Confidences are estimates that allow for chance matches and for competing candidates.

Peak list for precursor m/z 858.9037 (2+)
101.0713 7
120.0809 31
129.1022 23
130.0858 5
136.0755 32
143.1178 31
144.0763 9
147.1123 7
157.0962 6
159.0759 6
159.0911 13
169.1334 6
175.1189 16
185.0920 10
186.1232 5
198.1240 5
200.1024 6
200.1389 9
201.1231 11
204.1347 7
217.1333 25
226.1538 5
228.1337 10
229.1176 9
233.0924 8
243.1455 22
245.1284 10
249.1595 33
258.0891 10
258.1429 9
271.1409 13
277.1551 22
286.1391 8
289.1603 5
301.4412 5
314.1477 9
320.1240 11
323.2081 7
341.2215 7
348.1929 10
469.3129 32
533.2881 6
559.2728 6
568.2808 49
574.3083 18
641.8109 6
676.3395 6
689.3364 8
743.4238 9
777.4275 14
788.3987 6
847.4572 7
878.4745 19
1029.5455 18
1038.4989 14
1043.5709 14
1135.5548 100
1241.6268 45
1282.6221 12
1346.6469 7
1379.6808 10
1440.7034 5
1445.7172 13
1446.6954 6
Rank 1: YSSPFPC[Carbamidomethyl]TGGEVIFR (confident, 99%)
Modified residues: carbamidomethylation on C7; Calculated mass: 1715.7977 Da; Mass error: -2.8 ppm; Cleavages seen: 7 of 14; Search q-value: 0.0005; Protein match: Netrin-4 (NTN4, A0A9L0S6V9); Location: 185-199; Observed mass: 1715.793 Da; Stretches of unproven order: Y1-S3, G9-F14
Matched peaks:
* 120.0809 = imm. F
* 136.0755 = imm. Y
* 175.1189 = y1
* 233.0924 = b2-H2O
* 286.1391 = internal GEV
* 320.1240 = b3-H2O
* 559.2728 = y10-H2O++
* 568.2808 = y10++
* 641.8109 = y11++
* 777.4275 = y7
* 878.4745 = y8
* 1038.4989 = y9
* 1135.5548 = y10
* 1282.6221 = y11
* 1379.6808 = y12

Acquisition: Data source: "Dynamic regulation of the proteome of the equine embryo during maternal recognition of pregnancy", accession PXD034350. Organism of origin: Equus caballus. Conditions of this sample: material: embryo (conceptus). Protease for the digest: trypsin. Note that the data were acquired on Q Exactive HF with HCD fragmentation.